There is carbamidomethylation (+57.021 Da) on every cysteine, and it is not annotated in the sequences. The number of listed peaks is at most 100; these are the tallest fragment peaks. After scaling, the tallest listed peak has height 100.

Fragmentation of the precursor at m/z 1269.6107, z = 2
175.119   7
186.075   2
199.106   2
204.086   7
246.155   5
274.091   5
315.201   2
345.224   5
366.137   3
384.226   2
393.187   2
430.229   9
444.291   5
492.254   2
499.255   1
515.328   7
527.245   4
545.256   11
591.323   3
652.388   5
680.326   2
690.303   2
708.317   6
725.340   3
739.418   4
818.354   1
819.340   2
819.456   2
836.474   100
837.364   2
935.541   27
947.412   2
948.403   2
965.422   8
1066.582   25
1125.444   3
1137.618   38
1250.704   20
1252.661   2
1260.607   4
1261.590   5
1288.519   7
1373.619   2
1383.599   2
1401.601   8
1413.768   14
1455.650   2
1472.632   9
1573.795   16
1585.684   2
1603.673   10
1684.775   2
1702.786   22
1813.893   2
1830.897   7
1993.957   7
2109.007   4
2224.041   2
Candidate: KSVDDYQECYLAMVPSHAVVAR
Confidence in the match: 0.99
Formula: C110H172N30O35S2; Theoretical neutral mass: 2537.2043 Da; Mass error: +1.0 ppm; Share of listed intensity explained: 86%; Cleavages seen: 18 of 21; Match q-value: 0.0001; Protein match: Serotransferrin (TF, Q29443); Position in protein: 256-277; Precursor neutral mass: 2537.207 Da; Order not shown by the fragments: K1-V3, Q7-E8
Fragment assignments:
- 836.474: y8
- 1137.618: y11
- 935.541: y9
- 1066.582: y10
- 1250.704: y12
- 1573.795: y14
- 1413.768: y13
- 545.256: b5
- 1603.673: b13
- 430.229: b4
- 1472.632: b12
- 965.422: b8
- 1401.601: b11
- 1830.897: y16
- 515.328: y5
- 1993.957: y17
- 1288.519: b10
- 175.119: y1
- 708.317: b6
- 246.155: y2
- 444.291: y4
- 345.224: y3
- 652.388: y6
- 527.245: b5-H2O
- 739.418: y7
- 2109.007: y18
- 1260.607: prec-H2O^2+
- 1125.444: b9
- 591.323: internal PSHAVV
- 492.254: internal PSHAV
- 819.456: y8-NH3
- 680.326: a6
- 947.412: b8-H2O
- 315.201: b3
- 1383.599: b11-H2O
- 393.187: internal PSHA
- 690.303: b6-H2O
- 948.403: b8-NH3
- 199.106: b2-NH3

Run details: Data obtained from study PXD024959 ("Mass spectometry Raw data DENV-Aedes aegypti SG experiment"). Species listed for the study: Aedes aegypti and Dengue virus. Protease used: trypsin.